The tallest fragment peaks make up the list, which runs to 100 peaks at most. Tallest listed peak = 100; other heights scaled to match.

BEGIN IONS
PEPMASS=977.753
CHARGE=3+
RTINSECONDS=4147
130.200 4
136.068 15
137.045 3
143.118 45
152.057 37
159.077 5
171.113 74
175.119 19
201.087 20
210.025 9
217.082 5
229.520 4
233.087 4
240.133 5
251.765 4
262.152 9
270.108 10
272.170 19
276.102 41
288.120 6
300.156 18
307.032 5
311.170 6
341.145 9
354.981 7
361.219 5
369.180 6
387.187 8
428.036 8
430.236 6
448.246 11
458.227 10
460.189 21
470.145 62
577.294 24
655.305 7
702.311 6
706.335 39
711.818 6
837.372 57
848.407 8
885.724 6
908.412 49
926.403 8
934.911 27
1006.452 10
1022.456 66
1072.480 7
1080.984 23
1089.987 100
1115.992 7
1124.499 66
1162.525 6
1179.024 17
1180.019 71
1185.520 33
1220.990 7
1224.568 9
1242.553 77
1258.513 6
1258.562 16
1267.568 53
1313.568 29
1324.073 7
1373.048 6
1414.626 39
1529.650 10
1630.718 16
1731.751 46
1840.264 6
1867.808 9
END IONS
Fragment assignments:
| m/z | ion |
|---|---|
| 175.119 | y1 |
| 262.152 | y2 |
| 361.219 | y3 |
| 448.246 | y4 |
| 577.294 | y5 |
| 706.335 | y6 |
| 837.372 | y7 |
| 908.412 | y8 |
| 1022.456 | y9 |
| 1185.520 | y10 |
| 1242.553 | y11 |
| 1313.568 | y12 |
| 1414.626 | y13 |
| 1529.650 | y14 |
| 1630.718 | y15 |
| 1731.751 | y16 |
| 934.911 | y17^2+ |
| 1089.987 | y21^2+ |
| 171.113 | b2 |
| 300.156 | b3 |
| 387.187 | b4 |
| 458.227 | b5 |
| 430.236 | y4-H2O |
| 926.403 | y17-NH3^2+ |
| 1080.984 | y21-H2O^2+ |
| 1124.499 | y22-H3PO4^2+ |
| 1267.568 | y25-H3PO4^2+ |
| 369.180 | b4-H2O |
| 655.305 | b7-H3PO4 |
| 143.118 | a2 |
| 159.077 | int SA |
| 201.087 | int AE |
| 217.082 | int ES |
| 240.133 | int PAA |
| 270.108 | int AES-H2O |
| 288.120 | int AES |
| 311.170 | int PAAA |
Sequences that fit:
1) VAESAQS(ph)PAAAHTTDTAGYNAMEESVSR | 99%
Chemical formula: C116H184N35O50PS; Calculated monoisotopic mass: 2930.2390 Da; Matched intensity: 69%; Backbone bonds with an ion: 22 of 27; Protein: Breast cancer type 1 susceptibility protein (BRCA1, P38398); Measured neutral mass: 2930.237 Da; Stretches of unproven order: V1-A2, Q6-S7, P8-A11

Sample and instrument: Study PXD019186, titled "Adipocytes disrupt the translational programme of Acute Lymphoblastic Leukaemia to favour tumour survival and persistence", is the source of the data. Biological source: Homo sapiens. Conditions of this sample: strain: Nalm-6; material: leukaemia cells isolated from co-culture; health: acute lymphoblastic leukaemia; medium: RPMI 1640 with 10% FBS; extract: phosphopeptides (TiO2 enrichment). Cleavage enzyme: trypsin. Note that the instrument was Q Exactive.